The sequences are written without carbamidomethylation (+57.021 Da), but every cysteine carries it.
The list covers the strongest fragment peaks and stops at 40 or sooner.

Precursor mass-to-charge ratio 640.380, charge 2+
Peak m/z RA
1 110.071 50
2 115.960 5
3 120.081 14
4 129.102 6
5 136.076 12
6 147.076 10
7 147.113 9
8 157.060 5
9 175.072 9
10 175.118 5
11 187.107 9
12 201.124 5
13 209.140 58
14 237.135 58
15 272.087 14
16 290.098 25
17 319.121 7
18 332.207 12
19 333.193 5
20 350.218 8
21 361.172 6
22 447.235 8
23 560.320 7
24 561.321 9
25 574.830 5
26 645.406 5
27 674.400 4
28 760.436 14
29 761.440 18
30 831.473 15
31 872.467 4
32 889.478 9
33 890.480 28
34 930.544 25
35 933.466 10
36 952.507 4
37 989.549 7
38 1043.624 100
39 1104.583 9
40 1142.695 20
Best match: HVLVADRPFLL (0.99)
Mods: none; Monoisotopic mass: 1278.7448 Da; Intensity explained: 61%; Measured neutral mass: 1278.745 Da; Termini: one end was not made by the enzyme; Residues whose order the peaks leave open: R7-L10
Fragment assignments: {"110.071": "imm(H)", "120.081": "imm(F)", "209.140": "a2", "237.135": "b2", "332.207": "b3-H2O", "350.218": "b3", "574.830": "b10(2+)", "645.406": "y5", "760.436": "y6", "831.473": "y7", "930.544": "y8", "1043.624": "y9", "1142.695": "y10"}

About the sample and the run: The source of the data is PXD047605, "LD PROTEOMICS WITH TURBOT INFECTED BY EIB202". The sample under study is from Scophthalmus maximus. Experimental condition: material: liver lipid droplets; time: 48 hours post-injection; treatment: PBS injection (control). The proteins underwent trypsin digestion. Fragmentation was carried out by HCD, with Q Exactive HF as the instrument.